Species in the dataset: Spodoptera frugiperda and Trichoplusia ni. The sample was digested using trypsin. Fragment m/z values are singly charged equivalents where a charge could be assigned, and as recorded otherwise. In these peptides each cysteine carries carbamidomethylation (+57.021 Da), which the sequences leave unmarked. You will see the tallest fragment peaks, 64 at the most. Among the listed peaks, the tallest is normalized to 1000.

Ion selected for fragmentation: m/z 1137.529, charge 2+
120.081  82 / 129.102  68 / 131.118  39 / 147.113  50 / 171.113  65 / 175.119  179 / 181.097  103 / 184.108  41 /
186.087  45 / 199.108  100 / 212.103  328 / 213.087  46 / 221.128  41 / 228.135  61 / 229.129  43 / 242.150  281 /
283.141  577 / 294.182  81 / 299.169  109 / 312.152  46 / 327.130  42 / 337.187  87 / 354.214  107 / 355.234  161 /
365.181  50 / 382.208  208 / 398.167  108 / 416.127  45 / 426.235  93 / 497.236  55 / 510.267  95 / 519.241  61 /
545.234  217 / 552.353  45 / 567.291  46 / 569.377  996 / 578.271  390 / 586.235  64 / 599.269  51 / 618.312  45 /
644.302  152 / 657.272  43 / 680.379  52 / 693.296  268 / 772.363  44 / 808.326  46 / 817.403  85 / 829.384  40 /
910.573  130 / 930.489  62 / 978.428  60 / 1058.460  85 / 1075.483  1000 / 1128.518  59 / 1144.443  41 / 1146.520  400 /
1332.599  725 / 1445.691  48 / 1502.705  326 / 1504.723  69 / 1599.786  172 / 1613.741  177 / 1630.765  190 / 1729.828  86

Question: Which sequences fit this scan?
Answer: FDPNAVQGIWAPGIDDATCAR - confident, 99%

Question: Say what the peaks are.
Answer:
mz,ion
175.119,y1
578.271,y5
693.296,y6
808.326,y7
978.428,y9
1075.483,y10
1146.520,y11
1332.599,y12
1445.691,y13
1502.705,y14
1630.765,y15
1729.828,y16
545.234,b5
644.302,b6
772.363,b7
829.384,b8
229.129,y2-NH3
1058.460,y10-NH3
1613.741,y15-NH3
1128.518,prec-H2O^2
171.113,internal AV
184.108,internal PN-CO
186.087,internal NA
212.103,internal PN
213.087,internal DP
228.135,internal VQ
283.141,internal PNA
299.169,internal AVQ
327.130,internal DPN
382.208,internal PNAV
398.167,internal DPNA
510.267,internal PNAVQ
567.291,internal PNAVQG
120.081,imm. F

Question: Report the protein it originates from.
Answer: Protein RIC1 homolog (LOC118266415, A0A9R0EWL5, Spodoptera frugiperda), residues 236 to 256; the same sequence is also encoded elsewhere (other genes: 1).